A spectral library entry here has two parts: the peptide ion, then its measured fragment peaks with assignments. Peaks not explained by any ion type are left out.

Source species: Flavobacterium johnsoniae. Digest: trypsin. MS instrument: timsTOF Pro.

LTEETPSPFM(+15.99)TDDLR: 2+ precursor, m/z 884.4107
403.228 7 y3
473.224 11 b4
556.261 7 b5-H2O
574.271 30 b5
619.306 7 y5
648.305 5 y11^2+
758.364 9 b7
777.351 9 y13^2+
827.873 5 y14^2+
875.905 21 precursor-NH3^2+
895.407 7 y7-H2O
1010.462 22 y8
1194.546 100 y10
Reliability: 99%

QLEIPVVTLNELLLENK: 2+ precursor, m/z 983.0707
225.121 6 b2-NH3
242.146 11 b2
343.198 4 a3
371.189 39 b3
390.198 8 y3
397.244 6 int PVVT
456.280 9 a4
466.269 23 b4-H2O
467.254 6 b4-NH3
484.279 35 b4
503.278 3 y4
616.364 5 y5
680.392 4 b6
741.434 29 y13^2+
761.467 4 b7-H2O
762.442 12 b7-NH3
779.454 12 b7
858.494 4 y7
972.537 16 y8
1186.665 5 y10
1285.755 6 y11
1464.814 1 y13-NH3
1594.927 3 y14
1965.133 100 precursor
Reliability: 99%

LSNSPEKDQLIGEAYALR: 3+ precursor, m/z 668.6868
359.242 7 y3
500.249 8 b9^2+
522.307 14 y4
556.781 5 b10^2+
593.342 24 y5
628.291 2 b6
706.350 3 b13^2+
711.368 8 int PEKDQL
722.384 14 y6
761.389 2 y7-H2O
779.406 100 y7
801.933 9 y14^2+
845.440 7 y15^2+
853.403 3 b8-H2O
871.415 4 b8
892.492 37 y8
945.985 4 y17^2+
981.453 4 b9-H2O
999.475 21 b9
1005.579 6 y9
1095.524 11 b10-NH3
1112.553 17 b10
1133.625 2 y10
1890.962 14 y17
Reliability: 99%

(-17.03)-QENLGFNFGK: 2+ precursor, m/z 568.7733
241.082 2 b2
351.203 9 y3
355.124 35 b3
440.216 8 y8-NH3^2+
448.216 3 y4-NH3
450.204 2 b4-H2O
465.246 14 y4
468.211 6 b4
508.210 12 b5-NH3
525.230 4 b5
560.261 6 precursor-NH3^2+
612.316 25 y5
669.338 100 y6
765.396 2 y7-NH3
782.427 6 y7
Reliability: 99%